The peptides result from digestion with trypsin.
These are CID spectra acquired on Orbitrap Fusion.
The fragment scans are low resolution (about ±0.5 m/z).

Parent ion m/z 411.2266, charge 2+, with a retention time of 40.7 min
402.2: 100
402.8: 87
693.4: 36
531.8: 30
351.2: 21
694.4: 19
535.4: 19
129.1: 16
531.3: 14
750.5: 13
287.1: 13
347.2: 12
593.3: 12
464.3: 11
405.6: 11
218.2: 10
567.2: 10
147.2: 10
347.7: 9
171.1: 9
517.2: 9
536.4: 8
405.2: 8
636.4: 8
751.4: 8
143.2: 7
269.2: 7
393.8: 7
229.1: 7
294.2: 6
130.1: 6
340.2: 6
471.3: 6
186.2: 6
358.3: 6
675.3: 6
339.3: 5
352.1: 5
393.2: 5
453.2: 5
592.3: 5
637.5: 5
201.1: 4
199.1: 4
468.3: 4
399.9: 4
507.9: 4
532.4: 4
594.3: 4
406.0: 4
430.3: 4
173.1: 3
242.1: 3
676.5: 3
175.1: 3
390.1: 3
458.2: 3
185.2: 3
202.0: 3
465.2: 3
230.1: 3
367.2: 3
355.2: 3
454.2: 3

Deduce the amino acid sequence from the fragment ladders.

In neutral form, the 2+ precursor at m/z 411.2266 has a mass of 820.439 Da.

Stepping through the y ions from the C-terminus, beginning from water plus a proton (19.018):
y1 147.2: +128.2 = K/Q
y2 294.2: +147.0 = F
y3 351.2: +57.0 = G
y4 464.3: +113.1 = L/I
y5 535.4: +71.1 = A
y6 636.4: +101.0 = T
y7 693.4: +57.0 = G
y8 750.5: +57.1 = G
Mass difference, last y ion to MH+: 70.9 = A

b series, read from the N-terminus, beginning at a proton (1.007):
b ion 129.1: +128.1 = a gap that may be K/Q, or A + G (this step gives no order)
b ion 186.2: +57.1 = G
b ion 287.1: +100.9 = T
b ion 358.3: +71.2 = A
b ion 471.3: +113.0 = L/I
Beyond the last b ion, up to the whole peptide (MH+, less water): 332.1 = a gap of unknown composition

The matched peptide is AGGTALGFK, calculated mass 820.444 Da. The steps do not tell L from I or K from Q, so the letters chosen there are not shown by the ladders.

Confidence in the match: very strong
Matched peaks: 129.1 b2, 147.2 y1, 186.2 b3, 269.2 b4-H2O, 287.1 b4, 294.2 y2, 340.2 b5-H2O, 347.2 y7^2, 351.2 y3, 352.1 y3 13C, 358.3 b5, 402.2 prec-H2O^2, 464.3 y4, 465.2 y4 13C, 471.3 b6, 535.4 y5, 536.4 y5 13C, 636.4 y6, 693.4 y7, 694.4 y7 13C, 750.5 y8, 751.4 y8 13C